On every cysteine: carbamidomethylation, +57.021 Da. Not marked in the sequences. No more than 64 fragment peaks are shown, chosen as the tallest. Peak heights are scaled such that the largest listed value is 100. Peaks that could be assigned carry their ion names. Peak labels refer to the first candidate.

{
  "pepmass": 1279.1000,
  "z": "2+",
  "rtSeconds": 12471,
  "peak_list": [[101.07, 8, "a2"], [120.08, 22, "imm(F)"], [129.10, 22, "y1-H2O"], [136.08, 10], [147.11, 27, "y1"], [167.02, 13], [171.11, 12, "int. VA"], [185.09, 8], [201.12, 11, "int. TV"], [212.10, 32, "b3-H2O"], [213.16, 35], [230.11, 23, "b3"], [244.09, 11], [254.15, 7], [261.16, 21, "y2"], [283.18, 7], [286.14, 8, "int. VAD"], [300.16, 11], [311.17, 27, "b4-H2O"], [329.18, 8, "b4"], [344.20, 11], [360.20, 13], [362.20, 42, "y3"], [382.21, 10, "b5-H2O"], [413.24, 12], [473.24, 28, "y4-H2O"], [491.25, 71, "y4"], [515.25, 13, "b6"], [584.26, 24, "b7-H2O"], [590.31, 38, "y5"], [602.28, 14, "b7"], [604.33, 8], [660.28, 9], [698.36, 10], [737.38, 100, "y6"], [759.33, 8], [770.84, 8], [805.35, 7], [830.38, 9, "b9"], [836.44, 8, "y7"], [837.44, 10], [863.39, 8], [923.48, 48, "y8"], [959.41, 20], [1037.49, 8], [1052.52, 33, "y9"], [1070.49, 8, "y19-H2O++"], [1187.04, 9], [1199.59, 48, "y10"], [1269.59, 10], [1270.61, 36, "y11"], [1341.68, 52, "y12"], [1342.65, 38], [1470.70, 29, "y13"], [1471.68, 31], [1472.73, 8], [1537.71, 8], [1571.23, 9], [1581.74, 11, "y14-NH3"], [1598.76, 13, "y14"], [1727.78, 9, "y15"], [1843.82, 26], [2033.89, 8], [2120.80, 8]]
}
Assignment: GATVADSLDEQEAAFESVFVETNK
Match probability: 0.99
Modified residues: none | Theoretical neutral mass: 2556.1868 Da | Precursor error: -0.5 ppm | Intensity explained: 69% | Cleavages seen: 19 of 23 | Taxon: Homo sapiens | Order taken from the database: G1-T3, A5-D6, L8-D9

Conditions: Organism: Homo sapiens. Sample conditions: method: Q Exactive, LC-MS/MS. Proteins were proteolysed with trypsin. Fragment ions were generated by HCD.